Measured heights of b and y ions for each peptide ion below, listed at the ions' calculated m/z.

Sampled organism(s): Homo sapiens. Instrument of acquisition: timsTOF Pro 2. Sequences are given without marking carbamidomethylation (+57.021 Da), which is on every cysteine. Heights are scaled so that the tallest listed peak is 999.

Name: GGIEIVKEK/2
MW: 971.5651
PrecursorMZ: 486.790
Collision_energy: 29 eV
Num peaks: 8
357.177 339 b4
404.250 581 y3
503.319 442 y4
569.329 279 b6
616.403 708 y5
745.445 999 y6
826.467 236 b8
858.529 303 y7

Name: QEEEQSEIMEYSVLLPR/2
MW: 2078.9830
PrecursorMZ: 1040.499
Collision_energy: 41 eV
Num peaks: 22
258.108 758 b2
272.172 804 y2
385.256 838 y3
387.151 528 b3
498.340 436 y4
516.194 689 b4
597.408 562 y5
644.252 999 b5
684.440 448 y6
731.284 413 b6
847.504 482 y7
860.327 390 b7
973.411 632 b8
976.546 436 y8
1104.451 138 b9
1107.587 436 y9
1220.671 253 y10
1349.713 241 y11
1396.557 287 b11
1436.745 138 y12
1564.804 115 y13
1695.742 505 b14

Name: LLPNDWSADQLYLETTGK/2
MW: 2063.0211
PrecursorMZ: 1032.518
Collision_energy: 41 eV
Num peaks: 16
305.182 999 y3
438.271 618 b4
535.272 831 y5
553.298 528 b5
648.356 483 y6
739.377 303 b6
811.420 864 y7
826.409 258 b7
897.446 539 b8
1012.473 393 b9
1052.562 337 y9
1140.532 112 b10
1167.589 326 y10
1238.626 112 y11
1325.658 281 y12
1511.738 640 y13

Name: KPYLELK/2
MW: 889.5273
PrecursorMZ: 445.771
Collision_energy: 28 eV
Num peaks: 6
226.155 174 b2
260.197 263 y2
502.302 237 b4
665.387 999 y5
744.429 233 b6
762.440 171 y6

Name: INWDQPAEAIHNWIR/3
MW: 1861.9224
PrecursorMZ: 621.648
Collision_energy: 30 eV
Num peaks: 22
288.203 110 y2
363.196 218 y5(2+)
414.214 116 b3
474.282 100 y3
519.778 126 y8(2+)
529.241 22 b4
555.296 128 y9(2+)
588.325 108 y4
603.823 999 y10(2+)
657.299 140 b5
667.852 132 y11(2+)
725.365 236 y12(2+)
725.384 165 y5
818.405 330 y13(2+)
825.389 118 b7
838.468 79 y6
844.913 77 b14(2+)
875.426 199 y14(2+)
909.505 94 y7
1038.548 83 y8
1109.585 120 y9
1206.638 90 y10